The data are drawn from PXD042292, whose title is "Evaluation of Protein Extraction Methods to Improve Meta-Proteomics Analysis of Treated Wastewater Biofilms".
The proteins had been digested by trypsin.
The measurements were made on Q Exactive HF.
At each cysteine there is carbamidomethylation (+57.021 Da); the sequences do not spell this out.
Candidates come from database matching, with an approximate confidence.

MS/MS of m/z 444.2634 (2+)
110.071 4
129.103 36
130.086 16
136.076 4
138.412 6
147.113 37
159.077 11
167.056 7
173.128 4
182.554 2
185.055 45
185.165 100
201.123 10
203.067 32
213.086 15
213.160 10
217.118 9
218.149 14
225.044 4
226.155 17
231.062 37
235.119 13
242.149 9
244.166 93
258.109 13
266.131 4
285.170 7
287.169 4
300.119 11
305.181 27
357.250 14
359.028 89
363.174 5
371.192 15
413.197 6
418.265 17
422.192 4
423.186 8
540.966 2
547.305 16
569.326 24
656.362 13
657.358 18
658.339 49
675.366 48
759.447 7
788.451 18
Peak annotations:
m/z 129.103: y1-H2O
m/z 130.086: y1-NH3
m/z 147.113: y1
m/z 159.077: internal SA
m/z 185.165: a2
m/z 201.123: y2-NH3
m/z 213.160: b2
m/z 218.149: y2
m/z 242.149: internal IQ
m/z 258.109: internal QE
m/z 287.169: y3-H2O
m/z 305.181: y3
m/z 371.192: internal IQE
m/z 418.265: y4
m/z 547.305: y5
m/z 657.358: y6-H2O
m/z 658.339: y6-NH3
m/z 675.366: y6
m/z 788.451: y7
Ranked matches:
* VIQELSAK	high
Formula: C39H70N10O13
Theoretical neutral mass: 886.5124 Da
Error: -0.2 ppm
Cleavages seen: 7 of 7
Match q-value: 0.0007
Source protein: Chaperone protein DnaK (dnaK, P45554)
Residues: 564-571
Observed mass: 886.512 Da
Residues whose order the peaks leave open: none